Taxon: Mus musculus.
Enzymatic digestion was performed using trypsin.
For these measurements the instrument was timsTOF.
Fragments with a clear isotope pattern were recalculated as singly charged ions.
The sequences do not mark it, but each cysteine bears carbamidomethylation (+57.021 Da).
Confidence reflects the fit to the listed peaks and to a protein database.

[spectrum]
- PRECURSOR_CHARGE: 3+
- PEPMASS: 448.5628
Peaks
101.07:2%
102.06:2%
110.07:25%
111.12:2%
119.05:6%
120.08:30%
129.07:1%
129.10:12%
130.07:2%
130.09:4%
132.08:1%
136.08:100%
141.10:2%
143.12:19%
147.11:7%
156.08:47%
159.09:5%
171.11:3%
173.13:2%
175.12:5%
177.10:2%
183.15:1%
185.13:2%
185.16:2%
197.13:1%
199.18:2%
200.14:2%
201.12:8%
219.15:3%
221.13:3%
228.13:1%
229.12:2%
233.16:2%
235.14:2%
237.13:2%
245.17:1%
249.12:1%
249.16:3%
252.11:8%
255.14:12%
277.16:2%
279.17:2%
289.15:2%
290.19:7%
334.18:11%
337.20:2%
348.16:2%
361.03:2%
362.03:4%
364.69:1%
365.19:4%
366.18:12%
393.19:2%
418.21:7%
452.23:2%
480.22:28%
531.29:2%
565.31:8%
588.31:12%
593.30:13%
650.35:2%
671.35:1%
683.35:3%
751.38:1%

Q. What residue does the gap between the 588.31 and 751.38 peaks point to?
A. A difference of 163.07 is observed; it matches tyrosine (Y), residue mass 163.06.

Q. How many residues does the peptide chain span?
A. The peptide is 11 residues long.

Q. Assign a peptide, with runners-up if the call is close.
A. DIHNIYGLYVH
Certainty: firm

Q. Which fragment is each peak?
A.
| m/z | ion |
|---|---|
| 156.08 | y1 +H |
| 255.14 | y2 +V |
| 418.21 | y3 +Y |
| 531.29 | y4 +L |
| 588.31 | y5 +G |
| 751.38 | y6 +Y |
| 229.12 | b2 +DI |
| 366.18 | b3 +H |
| 480.22 | b4 +N |
| 593.30 | b5 +I |
| 237.13 | y2-18 |
| 348.16 | b3-18 |
| 201.12 | a2 |
| 452.23 | a4 |
| 565.31 | a5 |
| 143.12 | int(GL-28) |
| 171.11 | int(GL) |
| 200.14 | int(NI-28) |
| 228.13 | int(NI) |
| 249.16 | int(IY-28) |
| 252.11 | int(HN) |
| 277.16 | int(IY) |
| 334.18 | int(IYG) |
| 365.19 | int(IHN) |
| 110.07 | imm. H |
| 136.08 | imm. Y |

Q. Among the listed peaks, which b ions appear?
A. b2, b3, b4 and b5.